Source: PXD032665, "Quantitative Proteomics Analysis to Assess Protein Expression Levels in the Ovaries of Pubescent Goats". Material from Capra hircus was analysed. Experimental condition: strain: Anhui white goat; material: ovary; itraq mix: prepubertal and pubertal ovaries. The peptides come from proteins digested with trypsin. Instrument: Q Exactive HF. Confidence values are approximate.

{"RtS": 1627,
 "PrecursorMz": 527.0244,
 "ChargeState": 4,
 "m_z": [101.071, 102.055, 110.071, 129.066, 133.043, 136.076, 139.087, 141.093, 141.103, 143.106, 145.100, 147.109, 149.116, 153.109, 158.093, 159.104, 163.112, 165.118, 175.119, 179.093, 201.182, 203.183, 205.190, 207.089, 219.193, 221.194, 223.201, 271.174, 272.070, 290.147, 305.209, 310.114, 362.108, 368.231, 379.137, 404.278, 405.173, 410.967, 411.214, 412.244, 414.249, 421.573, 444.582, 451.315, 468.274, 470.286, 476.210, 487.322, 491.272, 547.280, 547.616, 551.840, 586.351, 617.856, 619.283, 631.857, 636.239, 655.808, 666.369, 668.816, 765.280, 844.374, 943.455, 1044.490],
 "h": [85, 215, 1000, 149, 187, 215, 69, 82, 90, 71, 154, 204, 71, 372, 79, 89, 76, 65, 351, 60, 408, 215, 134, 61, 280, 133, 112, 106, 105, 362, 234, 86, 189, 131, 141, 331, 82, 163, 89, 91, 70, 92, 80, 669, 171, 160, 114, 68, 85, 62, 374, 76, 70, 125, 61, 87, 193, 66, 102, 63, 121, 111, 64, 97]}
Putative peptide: (itraq8)-YSC(cam)EVTHEGSTVK(itraq8)
Posterior probability: 0.65
Close rivals: anything else (0.35)
Precursor neutral mass: 2104.068 Da
Matched peaks: immonium E at 102.055; immonium H at 110.071; immonium C(cam) at 133.043; immonium Y at 136.076; whole tag at 305.209; y1 at 451.315; b1 at 468.274; b8^2 at 655.808; b4 at 844.374; b5 at 943.455; b6 at 1044.490